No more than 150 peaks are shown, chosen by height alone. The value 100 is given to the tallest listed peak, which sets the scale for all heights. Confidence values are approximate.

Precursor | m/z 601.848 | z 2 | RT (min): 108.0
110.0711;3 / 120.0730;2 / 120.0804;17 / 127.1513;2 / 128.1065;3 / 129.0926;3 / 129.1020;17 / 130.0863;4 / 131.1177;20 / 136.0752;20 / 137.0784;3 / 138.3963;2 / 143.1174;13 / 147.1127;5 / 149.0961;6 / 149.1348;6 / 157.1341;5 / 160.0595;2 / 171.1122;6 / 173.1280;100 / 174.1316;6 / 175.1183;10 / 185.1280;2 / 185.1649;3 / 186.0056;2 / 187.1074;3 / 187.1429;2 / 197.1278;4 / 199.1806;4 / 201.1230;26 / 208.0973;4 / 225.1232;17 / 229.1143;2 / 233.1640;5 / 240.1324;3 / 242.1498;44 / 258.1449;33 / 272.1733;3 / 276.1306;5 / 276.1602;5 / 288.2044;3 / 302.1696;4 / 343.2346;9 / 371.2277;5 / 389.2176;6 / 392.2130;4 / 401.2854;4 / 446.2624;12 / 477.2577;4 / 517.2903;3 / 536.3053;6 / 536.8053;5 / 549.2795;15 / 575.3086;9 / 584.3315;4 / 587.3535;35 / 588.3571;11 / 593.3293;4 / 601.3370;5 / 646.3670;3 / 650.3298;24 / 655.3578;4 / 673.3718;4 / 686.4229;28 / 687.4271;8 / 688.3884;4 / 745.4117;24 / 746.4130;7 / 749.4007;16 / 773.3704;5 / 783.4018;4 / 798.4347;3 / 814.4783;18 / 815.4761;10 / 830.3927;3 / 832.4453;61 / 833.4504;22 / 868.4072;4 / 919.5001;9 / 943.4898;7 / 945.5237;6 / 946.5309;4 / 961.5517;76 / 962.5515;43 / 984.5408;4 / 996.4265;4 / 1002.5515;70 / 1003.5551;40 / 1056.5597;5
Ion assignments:
ion	m/z
immonium F	120.08
y1+	175.12
b2-NH3+	225.12
b2+	242.15
y2+	288.20
b3+	389.22
y3+	401.29
y9-H2O++	536.31
y9-H2O++ isotope	536.81
y5+	587.35
y5+ isotope	588.36
parent-NH3++	593.33
b6-H2O+	655.36
b6+	673.37
y6+	686.42
y6+ isotope	687.43
y7+	814.48
y7+ isotope	815.48
y8+	961.55
y8+ isotope	962.55
ID: LQFQVGEIIR
Est. probability: 99%
Modifications: none | Calculated mass: 1201.6819 Da | Explained intensity: 32% | Backbone bonds with an ion: 8 of 9 | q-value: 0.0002 | Observed mass: 1201.681 Da | Residues the ladder does not order: L1-Q2

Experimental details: Sample conditions: material: cell lysate; treatment: vehicle (DMSO); time: 4 h. Protease: trypsin. What were the spectra measured on? Orbitrap Fusion.